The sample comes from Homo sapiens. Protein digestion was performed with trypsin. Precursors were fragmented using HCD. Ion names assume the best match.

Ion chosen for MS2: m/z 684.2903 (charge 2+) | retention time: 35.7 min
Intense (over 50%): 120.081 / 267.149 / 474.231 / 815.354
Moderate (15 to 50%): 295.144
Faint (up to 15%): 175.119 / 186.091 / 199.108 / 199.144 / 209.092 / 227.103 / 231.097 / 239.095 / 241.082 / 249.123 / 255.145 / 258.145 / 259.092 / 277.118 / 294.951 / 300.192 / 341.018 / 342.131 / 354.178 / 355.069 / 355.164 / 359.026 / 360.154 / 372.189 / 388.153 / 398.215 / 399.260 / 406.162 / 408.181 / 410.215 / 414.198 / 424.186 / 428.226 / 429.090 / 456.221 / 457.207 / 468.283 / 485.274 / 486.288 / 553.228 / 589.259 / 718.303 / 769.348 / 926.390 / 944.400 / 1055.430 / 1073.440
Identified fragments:
175.119 → y(1)
474.231 → y(4)
589.259 → y(5)
718.303 → y(6)
815.354 → y(7)
408.181 → y(7)^2+
944.400 → y(8)
1073.440 → y(9)
295.144 → b(2)
424.186 → b(3)
553.228 → b(4)
360.154 → y(3)-NH3
456.221 → y(4)-H2O
457.207 → y(4)-NH3
926.390 → y(8)-H2O
1055.430 → y(9)-H2O
267.149 → a(2)
199.108 → int EP-CO
209.092 → int EP-H2O
227.103 → int EP
231.097 → int EE-CO
241.082 → int EE-H2O
249.123 → int FE-CO
259.092 → int EE
277.118 → int FE
342.131 → int PED
388.153 → int FEE-H2O
406.162 → int FEE
120.081 → imm(F)
Likeliest peptide: FFEEPEDPSN(deam)R (prob. 99%)
Mods: deamidation on N10; Monoisotopic mass: 1366.5677 Da; Matched intensity: 86%; Bonds covered: 7 of 10; Species: Homo sapiens; Measured neutral mass: 1366.566 Da